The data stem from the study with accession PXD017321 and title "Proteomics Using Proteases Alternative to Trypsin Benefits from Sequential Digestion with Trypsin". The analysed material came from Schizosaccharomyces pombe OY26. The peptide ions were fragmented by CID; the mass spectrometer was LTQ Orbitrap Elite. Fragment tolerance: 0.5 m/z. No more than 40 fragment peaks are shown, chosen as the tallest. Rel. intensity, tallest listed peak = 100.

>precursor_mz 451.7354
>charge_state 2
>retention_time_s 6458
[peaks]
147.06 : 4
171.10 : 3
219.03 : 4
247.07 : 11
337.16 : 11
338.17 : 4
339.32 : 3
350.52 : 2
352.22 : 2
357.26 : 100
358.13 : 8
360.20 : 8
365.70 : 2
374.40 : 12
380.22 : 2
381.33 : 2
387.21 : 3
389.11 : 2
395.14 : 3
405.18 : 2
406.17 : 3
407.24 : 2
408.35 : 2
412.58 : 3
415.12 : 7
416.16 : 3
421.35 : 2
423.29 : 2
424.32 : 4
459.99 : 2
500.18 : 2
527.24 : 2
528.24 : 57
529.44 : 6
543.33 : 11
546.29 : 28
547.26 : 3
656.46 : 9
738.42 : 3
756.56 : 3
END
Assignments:
147.06	y1
219.03	a2
247.07	b2
357.26	y3
358.13	y3 iso1
360.20	b3
528.24	b5-H2O
543.33	y5
546.29	b5
547.26	b5 iso1
656.46	y6
738.42	b7-H2O
756.56	b7
Putative peptide: DMISVPLQ (secure)
Mods: none; Molecular formula: C39H67N9O13S; Calculated monoisotopic mass: 901.4579 Da; Backbone bonds with an ion: 4 of 7; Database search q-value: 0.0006; Protein: Probable phosphoribomutase (SPCC1840.05c, O74478); Residues whose order the peaks leave open: D1-M2, S4-V5, P6-L7